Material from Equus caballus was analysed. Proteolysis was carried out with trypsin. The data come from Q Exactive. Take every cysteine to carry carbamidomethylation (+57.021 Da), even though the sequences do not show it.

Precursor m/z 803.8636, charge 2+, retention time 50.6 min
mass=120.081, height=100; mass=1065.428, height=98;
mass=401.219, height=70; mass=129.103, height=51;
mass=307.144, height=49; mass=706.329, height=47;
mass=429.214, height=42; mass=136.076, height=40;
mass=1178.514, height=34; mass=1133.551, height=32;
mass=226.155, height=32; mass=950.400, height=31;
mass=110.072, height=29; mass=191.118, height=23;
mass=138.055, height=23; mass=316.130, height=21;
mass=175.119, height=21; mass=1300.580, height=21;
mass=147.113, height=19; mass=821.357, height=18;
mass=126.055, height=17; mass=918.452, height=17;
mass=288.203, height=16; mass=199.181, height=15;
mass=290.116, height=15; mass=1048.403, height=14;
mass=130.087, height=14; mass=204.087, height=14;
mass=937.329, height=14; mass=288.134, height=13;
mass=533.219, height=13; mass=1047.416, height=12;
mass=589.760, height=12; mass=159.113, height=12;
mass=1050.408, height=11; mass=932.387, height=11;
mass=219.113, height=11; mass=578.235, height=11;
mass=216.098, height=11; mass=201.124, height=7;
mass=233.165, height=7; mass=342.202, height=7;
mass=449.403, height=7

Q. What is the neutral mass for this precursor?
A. Using (m/z − 1.00728) × 2, the mass is 1605.713 Da.

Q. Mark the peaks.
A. 120.081 = immonium F | 129.103 = y1-H2O | 130.087 = y1-NH3 | 147.113 = y1 | 288.134 = a3 | 290.116 = y2-NH3 | 307.144 = y2 | 316.130 = b3 | 342.202 = int. LID | 401.219 = a4 | 429.214 = b4 | 533.219 = y8^2 | 589.760 = y9^2 | 706.329 = y5 | 821.357 = y6 | 932.387 = y7-H2O | 950.400 = y7 | 1047.416 = y8-H2O | 1048.403 = y8-NH3 | 1065.428 = y8 | 1178.514 = y9 | 1300.580 = b11

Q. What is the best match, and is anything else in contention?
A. (-17.03)-QGFLIDEDQRDCK (confidence 0.99)

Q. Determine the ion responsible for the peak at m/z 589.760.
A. mz=589.760; ion=y9^2; description=the last 9 residues (IDEDQRDCK), charge 2+

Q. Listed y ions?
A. y1, y2, y5, y6, y7, y8 and y9.

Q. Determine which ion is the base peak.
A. Ion: immonium F. m/z: 120.081. Corresponds to the immonium ion of phenylalanine.

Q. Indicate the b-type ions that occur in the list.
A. b3, b4 and b11.